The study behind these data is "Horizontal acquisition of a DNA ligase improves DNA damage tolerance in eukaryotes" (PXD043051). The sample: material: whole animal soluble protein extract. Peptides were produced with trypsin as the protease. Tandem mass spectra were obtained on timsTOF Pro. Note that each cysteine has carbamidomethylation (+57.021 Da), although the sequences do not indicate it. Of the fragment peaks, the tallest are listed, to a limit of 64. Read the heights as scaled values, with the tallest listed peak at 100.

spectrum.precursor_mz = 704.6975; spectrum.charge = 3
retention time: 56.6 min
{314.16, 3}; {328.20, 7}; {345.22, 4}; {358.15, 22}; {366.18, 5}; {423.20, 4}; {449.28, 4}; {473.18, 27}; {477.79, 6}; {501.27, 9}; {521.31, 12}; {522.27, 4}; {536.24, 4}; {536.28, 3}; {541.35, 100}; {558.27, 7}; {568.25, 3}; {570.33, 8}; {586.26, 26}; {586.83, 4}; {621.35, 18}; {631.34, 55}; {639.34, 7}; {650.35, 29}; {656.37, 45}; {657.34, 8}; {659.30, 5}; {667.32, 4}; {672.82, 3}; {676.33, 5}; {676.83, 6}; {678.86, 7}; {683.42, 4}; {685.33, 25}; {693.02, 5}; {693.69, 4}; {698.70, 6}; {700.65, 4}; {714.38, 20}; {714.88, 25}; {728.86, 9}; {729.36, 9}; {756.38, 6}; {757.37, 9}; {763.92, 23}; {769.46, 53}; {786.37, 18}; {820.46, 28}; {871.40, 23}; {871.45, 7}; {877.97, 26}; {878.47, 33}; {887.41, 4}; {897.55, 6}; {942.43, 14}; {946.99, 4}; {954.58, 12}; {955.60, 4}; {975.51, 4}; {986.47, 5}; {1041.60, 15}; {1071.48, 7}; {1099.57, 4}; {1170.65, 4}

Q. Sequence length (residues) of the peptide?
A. 20 residues long.

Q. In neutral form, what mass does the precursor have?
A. 2111.071 Da, obtained as 3 × (m/z − 1.00728).

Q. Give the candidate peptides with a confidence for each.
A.
#1 YGHDLVADAESGKLDPVIGR: 99%

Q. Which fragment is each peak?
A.
541.35  y5
631.34  y18+++
769.46  y7
656.37  y6
878.47  y17++ isotope
650.35  y19+++
820.46  y16++
473.18  b4
877.97  y17++
586.26  b5
685.33  b6
714.88  y14++ isotope
763.92  y15++
871.40  b8
358.15  b3
714.38  y14++
621.35  y12++
786.37  b15++
1041.60  y10
942.43  b9
954.58  y9
521.31  y10++
729.36  b14++ isotope
728.86  b14++
558.27  a5
1071.48  b10
678.86  y13++
328.20  y3-NH3
897.55  y8
698.70  parent-H2O+++
756.38  b7
477.79  y9++
366.18  internal HDL
423.20  internal GHDL
536.24  b10++
449.28  y8++
667.32  b6-H2O
345.22  y3
1170.65  y11
568.25  b5-H2O